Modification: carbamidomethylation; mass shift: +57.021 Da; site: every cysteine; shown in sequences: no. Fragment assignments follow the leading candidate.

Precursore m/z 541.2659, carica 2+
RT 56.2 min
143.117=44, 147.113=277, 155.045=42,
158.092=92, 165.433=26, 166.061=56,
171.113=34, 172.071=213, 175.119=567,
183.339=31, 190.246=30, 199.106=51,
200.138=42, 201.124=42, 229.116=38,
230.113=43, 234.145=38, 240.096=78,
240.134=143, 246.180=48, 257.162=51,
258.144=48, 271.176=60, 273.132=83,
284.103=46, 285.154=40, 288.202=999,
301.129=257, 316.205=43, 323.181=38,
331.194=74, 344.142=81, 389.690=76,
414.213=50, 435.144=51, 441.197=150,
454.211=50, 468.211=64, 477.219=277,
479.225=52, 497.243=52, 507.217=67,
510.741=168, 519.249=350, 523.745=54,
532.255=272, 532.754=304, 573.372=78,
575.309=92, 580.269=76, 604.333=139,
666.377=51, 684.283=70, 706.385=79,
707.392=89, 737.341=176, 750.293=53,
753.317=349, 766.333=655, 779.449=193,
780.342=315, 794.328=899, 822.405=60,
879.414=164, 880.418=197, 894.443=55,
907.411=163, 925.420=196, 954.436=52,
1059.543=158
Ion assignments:
y1: 175.12
y2: 288.20
y5: 575.31
b2: 172.07
b3: 285.15
b5: 507.22
b8: 794.33
b9: 907.41
y1-NH3: 158.09
y2-NH3: 271.18
y7-NH3: 780.34
b2-NH3: 155.05
a3: 257.16
a5: 479.23
a8: 766.33
a9: 879.41
precursor-H2O²⁺: 532.26
precursor-NH3²⁺: 532.75
Sequences that fit:
1. GNIAEGTELR and a sodium ion in place of a proton (+21.982 Da), position not fixed by the fragments (0.90)
From protein: LysM domain-containing protein (B9G79_17925, A0A1Z3NCX2)
Position in protein: 299-308
Measured neutral mass: 1080.517 Da

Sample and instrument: Experimental condition: organism: Bdellovibrio bacteriovorus; material: cells; extract: whole cell extract; method: Q Exactive, HCD, 120 min gradient. Proteolytic enzyme: trypsin. Ion dissociation was performed by HCD.